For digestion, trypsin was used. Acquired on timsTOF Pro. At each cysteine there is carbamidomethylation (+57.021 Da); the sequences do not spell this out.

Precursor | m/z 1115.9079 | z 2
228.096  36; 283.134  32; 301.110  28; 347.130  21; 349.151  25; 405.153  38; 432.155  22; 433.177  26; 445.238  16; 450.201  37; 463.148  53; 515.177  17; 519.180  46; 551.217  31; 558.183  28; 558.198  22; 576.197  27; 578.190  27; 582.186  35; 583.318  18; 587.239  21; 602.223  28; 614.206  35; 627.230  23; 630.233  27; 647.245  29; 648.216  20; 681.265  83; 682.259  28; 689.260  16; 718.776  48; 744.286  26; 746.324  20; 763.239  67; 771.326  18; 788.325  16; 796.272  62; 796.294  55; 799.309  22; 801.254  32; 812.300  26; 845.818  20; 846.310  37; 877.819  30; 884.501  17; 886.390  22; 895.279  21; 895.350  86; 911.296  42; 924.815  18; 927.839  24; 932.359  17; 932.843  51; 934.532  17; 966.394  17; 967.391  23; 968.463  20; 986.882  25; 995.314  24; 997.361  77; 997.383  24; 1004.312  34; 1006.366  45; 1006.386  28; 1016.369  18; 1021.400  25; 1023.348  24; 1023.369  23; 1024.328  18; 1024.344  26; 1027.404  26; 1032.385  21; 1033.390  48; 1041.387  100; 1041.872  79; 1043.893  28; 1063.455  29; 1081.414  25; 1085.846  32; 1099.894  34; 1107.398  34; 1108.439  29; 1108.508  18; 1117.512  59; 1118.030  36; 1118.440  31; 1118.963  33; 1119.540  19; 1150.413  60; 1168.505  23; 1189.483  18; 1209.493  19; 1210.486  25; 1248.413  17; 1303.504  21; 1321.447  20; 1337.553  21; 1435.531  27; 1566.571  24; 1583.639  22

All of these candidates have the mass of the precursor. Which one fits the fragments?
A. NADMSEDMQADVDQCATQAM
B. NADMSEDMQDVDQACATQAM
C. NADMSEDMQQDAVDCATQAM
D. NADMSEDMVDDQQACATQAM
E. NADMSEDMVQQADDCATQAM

C
b and y ion matches: 9 for A, 9 for B, 15 for C, 8 for D and 10 for E.

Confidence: 0.99
Matched peaks: y3 (349.151) | y4 (450.201) | y6 (681.265) | y7 (796.294) | y8 (895.350) | y9 (966.394) | y10 (1081.414) | y11 (1209.493) | y12 (1337.553) | y14 (1583.639) | b3 (301.110) | b4 (432.155) | b5 (519.180) | b6 (648.216) | b7 (763.239) | b10 (1150.413) | b13 (1435.531) | y4-NH3 (433.177) | y14-NH3 (1566.571) | b11-NH3 (1248.413) | precursor-NH3^2 (1107.398) | int. DMSE (463.148) | y11 iso1 (1210.486)